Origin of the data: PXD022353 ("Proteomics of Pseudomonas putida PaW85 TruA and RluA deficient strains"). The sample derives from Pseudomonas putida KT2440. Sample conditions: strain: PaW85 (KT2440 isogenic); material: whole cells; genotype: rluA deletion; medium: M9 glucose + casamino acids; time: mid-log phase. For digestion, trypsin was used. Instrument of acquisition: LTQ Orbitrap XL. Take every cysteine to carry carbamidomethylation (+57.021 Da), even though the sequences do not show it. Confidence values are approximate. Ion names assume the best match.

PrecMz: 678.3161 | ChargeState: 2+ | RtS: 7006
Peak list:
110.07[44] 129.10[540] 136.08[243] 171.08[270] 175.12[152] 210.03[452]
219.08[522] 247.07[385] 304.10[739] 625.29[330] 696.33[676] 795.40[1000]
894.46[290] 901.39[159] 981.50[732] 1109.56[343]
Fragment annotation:
ion	m/z
Y immonium	136.08
y(1)	175.12
a(2)	219.08
b(2)	247.07
b(3)	304.10
y(5)	625.29
y(6)	696.33
y(7)	795.40
y(8)	894.46
y(9)	981.50
y(11)	1109.56
Shortlist: {"DMGASVVAAEYSR": 0.99}
Chemical formula: C56H90N16O21S; Calculated monoisotopic mass: 1354.6187 Da; Precursor error: -0.8 ppm; Matched intensity: 79%; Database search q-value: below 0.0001; Source protein: N-formylglutamate deformylase (hutG, Q88D00); Position in protein: 56-68